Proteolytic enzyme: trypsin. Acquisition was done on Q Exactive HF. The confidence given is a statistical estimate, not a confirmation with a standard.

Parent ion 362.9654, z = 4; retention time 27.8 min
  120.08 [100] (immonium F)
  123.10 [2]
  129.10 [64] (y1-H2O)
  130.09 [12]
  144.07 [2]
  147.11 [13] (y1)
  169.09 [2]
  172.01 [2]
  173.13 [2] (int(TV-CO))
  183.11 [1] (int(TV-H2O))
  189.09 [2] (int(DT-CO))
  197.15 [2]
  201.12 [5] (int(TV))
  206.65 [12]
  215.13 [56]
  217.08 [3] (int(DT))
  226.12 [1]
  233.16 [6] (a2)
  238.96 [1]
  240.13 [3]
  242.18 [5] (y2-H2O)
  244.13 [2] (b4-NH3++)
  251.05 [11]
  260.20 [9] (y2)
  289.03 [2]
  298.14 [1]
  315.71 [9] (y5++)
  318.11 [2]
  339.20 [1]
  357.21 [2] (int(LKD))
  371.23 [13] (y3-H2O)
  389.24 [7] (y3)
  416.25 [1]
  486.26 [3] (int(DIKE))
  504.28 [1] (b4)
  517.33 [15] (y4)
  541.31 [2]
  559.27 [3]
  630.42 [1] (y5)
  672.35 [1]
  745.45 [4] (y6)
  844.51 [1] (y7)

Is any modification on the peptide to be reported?
No, there is none to report.

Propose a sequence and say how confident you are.
FLKDTVDIKEIK, 99%

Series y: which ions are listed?
y1, y2, y3, y4, y5, y6 and y7.

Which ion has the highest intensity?
That's immonium F at m/z 120.08, in other words the immonium ion of phenylalanine.

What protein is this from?
DNA/RNA-binding protein Alba (albA, Q8TZV1), residues 55 to 66.